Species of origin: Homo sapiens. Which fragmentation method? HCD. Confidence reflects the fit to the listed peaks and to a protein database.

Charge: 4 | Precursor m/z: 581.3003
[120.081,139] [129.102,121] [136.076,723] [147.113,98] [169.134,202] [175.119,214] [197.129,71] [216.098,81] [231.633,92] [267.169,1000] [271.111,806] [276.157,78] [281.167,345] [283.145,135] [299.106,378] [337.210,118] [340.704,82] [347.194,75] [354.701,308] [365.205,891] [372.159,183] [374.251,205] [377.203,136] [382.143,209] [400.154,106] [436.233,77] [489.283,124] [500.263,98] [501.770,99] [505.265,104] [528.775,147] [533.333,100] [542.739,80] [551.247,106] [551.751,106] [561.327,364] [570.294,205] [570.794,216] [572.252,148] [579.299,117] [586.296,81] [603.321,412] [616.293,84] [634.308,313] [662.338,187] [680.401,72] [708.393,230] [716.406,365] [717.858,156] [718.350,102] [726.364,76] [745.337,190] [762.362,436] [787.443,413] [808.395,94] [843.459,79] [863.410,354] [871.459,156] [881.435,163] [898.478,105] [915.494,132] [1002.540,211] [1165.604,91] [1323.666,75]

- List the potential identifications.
  #1 RAHPVFYQGTYSQALNDAKR (prob. 99%)

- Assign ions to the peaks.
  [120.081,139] [immonium F] [129.102,121] [unknown] [136.076,723] [immonium Y] [147.113,98] [unknown] [169.134,202] [internal-PV-CO] [175.119,214] [y1] [197.129,71] [internal-PV] [216.098,81] [internal-SQ] [231.633,92] [b4++] [267.169,1000] [unknown] [271.111,806] [unknown] [276.157,78] [unknown] [281.167,345] [b5++] [283.145,135] [unknown] [299.106,378] [unknown] [337.210,118] [a3] [340.704,82] [unknown] [347.194,75] [b3-H2O] [354.701,308] [b6++] [365.205,891] [b3] [372.159,183] [unknown] [374.251,205] [y3] [377.203,136] [unknown] [382.143,209] [unknown] [400.154,106] [unknown] [436.233,77] [b7++] [489.283,124] [y4] [500.263,98] [b8++] [501.770,99] [y9++] [505.265,104] [unknown] [528.775,147] [b9++] [533.333,100] [a5] [542.739,80] [unknown] [551.247,106] [unknown] [551.751,106] [unknown] [561.327,364] [b5] [570.294,205] [b10-H2O++] [570.794,216] [b10-H2O++ iso1] [572.252,148] [unknown] [579.299,117] [b10++] [586.296,81] [y5-NH3] [603.321,412] [y5] [616.293,84] [unknown] [634.308,313] [unknown] [662.338,187] [y12++] [680.401,72] [a6] [708.393,230] [b6] [716.406,365] [y6] [717.858,156] [y13-NH3++] [718.350,102] [unknown] [726.364,76] [y13++] [745.337,190] [unknown] [762.362,436] [unknown] [787.443,413] [y7] [808.395,94] [unknown] [843.459,79] [a7] [863.410,354] [unknown] [871.459,156] [b7] [881.435,163] [y15++] [898.478,105] [y8-NH3] [915.494,132] [y8] [1002.540,211] [y9] [1165.604,91] [y10] [1323.666,75] [y12]

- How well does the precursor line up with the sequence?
  The error is +2.4 ppm relative to the theoretical m/z of 581.2989.